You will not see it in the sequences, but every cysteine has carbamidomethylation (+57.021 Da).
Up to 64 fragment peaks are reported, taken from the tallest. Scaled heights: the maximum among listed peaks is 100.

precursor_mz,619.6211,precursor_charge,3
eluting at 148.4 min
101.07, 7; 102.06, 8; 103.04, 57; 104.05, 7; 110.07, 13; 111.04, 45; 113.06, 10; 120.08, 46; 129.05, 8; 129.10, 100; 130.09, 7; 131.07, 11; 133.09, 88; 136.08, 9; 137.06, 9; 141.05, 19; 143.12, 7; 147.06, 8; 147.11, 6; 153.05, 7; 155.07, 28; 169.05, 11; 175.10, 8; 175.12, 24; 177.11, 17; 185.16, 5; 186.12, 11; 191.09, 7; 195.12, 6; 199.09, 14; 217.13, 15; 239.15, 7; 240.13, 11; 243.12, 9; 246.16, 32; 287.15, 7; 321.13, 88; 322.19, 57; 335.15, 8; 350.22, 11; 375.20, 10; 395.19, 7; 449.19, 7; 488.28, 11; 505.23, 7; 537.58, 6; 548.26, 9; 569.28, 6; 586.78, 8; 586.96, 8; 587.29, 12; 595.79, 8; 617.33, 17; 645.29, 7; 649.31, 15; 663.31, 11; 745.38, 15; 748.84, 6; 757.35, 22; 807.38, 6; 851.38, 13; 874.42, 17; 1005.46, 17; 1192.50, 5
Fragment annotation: 175.12 -> y1 +R, 246.16 -> y2 +A, 375.20 -> y3 +E, 488.28 -> y4 +L, 617.33 -> y5 +E, 745.38 -> y6 +Q, 874.42 -> y7 +E, 1005.46 -> y8 +M, 595.79 -> y10^2 +GK, 586.78 -> y10-H2O^2, 587.29 -> y10-NH3^2, 240.13 -> b2-H2O, 569.28 -> b5-H3PO4, 586.96 -> prec-H3PO4^3, 101.07 -> immonium Q, 102.06 -> immonium E, 104.05 -> immonium M
Candidates, best first:
1. KEES[+79.9663]LGKMEQELEAR (high)
Mods: phosphorylation on S4
Precursor error: +1.5 ppm
Share of listed intensity explained: 20%
Source protein: Golgin subfamily A member 1 (GOLGA1, Q92805)
Species: Homo sapiens

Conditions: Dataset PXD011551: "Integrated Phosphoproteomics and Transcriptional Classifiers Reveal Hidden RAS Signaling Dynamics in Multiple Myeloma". The sample is from Homo sapiens. The sample: health: multiple myeloma; strain: AMO-1; extract: phosphopeptide enrichment (Fe3+-IMAC). The digestion used trypsin. Instrument and fragmentation method: Q Exactive Plus, HCD.